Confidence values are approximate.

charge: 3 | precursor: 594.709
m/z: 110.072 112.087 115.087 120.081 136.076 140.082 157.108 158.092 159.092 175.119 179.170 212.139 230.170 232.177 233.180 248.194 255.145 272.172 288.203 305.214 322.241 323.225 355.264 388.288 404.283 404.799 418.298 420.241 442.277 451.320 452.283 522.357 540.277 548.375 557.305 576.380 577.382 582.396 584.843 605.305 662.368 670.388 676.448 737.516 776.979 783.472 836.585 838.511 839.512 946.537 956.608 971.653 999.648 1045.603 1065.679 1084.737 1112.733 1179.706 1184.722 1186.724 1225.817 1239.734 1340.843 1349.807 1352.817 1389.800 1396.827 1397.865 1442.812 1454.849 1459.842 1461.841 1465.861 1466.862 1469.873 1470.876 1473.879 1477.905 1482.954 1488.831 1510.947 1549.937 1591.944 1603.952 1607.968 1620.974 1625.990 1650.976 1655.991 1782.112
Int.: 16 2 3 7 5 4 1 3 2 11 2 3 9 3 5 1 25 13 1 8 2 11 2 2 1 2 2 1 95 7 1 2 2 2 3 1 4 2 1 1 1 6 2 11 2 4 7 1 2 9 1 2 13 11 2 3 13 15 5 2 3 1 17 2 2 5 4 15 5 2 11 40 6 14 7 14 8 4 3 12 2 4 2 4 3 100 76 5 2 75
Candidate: [TMTpro]-K[TMTpro]VYILDGIPR 99%
Modified residues: a TMTpro tag on the N-terminus and a TMTpro tag on K1; Share of listed intensity explained: 44%; Cleavages seen: 9 of 9; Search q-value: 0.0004; Source protein: Plakophilin-2 (PKP2, A0A9F2NCH8); Position in protein: 377-386; Protein's organism: Python bivittatus; Neutral mass: 1781.105 Da
Labelled peaks: y1 175.119, y2 272.172, y4 442.277, y5 557.305, y6 670.388, y7 783.472, y8 946.537, y9 1045.603, b1 737.516, b2 836.585, b3 999.648, b4 1112.733, b5 1225.817, b6 1340.843, b7 1397.865, b8 1510.947, y1-18 157.108, y1-17 158.092, y2-17 255.145, y5-17 540.277, a3 971.653, a4 1084.737, a8 1482.954, prec 1782.112, Imm-R-17 112.087, Imm-Y 136.076, cleaved tag 305.214

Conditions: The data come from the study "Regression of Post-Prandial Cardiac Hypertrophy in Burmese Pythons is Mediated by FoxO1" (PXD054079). Source species: Python bivittatus. The sample: material: heart ventricle tissue; mixed: pooled feeding timepoints (TMT multiplex). Proteolysis was carried out with trypsin. MS instrument: Q Exactive HF-X. Multiply charged fragments may be listed at their singly charged m/z, since the data were charge-deconvoluted.